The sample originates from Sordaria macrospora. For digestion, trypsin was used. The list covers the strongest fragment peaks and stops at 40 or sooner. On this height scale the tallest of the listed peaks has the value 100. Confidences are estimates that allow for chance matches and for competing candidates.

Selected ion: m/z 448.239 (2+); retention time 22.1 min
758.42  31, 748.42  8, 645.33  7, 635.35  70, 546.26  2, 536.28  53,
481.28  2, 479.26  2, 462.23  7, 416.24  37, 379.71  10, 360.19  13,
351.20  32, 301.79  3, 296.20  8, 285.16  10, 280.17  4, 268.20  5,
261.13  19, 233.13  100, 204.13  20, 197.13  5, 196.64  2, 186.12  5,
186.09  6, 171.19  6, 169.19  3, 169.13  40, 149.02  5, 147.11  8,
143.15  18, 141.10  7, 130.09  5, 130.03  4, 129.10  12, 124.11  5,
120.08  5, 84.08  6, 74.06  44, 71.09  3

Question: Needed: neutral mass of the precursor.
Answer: The m/z less the proton mass (1.00728), all multiplied by 2, is 894.463 Da.

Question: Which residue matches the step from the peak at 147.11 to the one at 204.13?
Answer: The interval measures 57.02 and matches glycine (G), residue mass 57.02.

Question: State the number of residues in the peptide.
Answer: Number of residues: 8.

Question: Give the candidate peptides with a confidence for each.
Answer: M(+15.99)IVGQFGK
Chance of being right: 99%

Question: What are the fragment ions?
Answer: Imm-K-NH3 = 84.08 | Imm-F = 120.08 | y1-H2O = 129.10 | y1-NH3 = 130.09 | y1 = 147.11 | int. GQ = 186.09 | y2-H2O = 186.12 | b2-CH4SO = 197.13 | y2 = 204.13 | a2 = 233.13 | b2 = 261.13 | int. VGQ = 285.16 | b3-CH4SO = 296.20 | y3 = 351.20 | b3 = 360.19 | prec-CH4SO^2 = 416.24 | y4-NH3 = 462.23 | y4 = 479.26 | b5-CH4SO = 481.28 | y5 = 536.28 | y6 = 635.35

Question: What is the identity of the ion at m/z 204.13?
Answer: That peak, m/z 204.13, is y2: the last 2 residues (GK), charge 1+.

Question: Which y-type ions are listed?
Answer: y1, y2, y3, y4, y5 and y6.